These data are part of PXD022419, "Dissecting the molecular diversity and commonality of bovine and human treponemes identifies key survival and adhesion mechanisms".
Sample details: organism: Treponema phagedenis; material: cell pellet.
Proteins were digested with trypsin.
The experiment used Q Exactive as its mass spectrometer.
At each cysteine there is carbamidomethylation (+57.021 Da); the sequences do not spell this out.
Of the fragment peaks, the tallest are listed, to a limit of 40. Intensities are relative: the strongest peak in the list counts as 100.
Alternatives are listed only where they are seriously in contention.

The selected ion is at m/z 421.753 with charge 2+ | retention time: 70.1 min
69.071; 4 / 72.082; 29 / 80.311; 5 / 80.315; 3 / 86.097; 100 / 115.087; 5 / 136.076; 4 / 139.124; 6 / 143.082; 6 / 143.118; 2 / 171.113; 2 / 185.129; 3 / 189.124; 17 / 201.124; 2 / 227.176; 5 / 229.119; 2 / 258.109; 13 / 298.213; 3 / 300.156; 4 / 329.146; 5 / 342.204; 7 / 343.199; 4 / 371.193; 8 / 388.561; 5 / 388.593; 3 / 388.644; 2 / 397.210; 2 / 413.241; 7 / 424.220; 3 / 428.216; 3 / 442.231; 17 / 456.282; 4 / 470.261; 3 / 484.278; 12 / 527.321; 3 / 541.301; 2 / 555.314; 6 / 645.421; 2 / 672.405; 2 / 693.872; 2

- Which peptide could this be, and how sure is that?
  {"AADILAVIG": "near certain, 99%"}

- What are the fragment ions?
  imm V	72.082
imm L/I	86.097
a2+	115.087
b2+	143.082
y2-H2O+	171.113
int. LA	185.129
y2+	189.124
int. DI-CO	201.124
int. IL	227.176
int. DI	229.119
b3+	258.109
int. ILA	298.213
int. ADI	300.156
int. DIL	342.204
a4+	343.199
b4+	371.193
prec-NH3++	413.241
a5+	456.282
b5+	484.278
a6+	527.321
b6+	555.314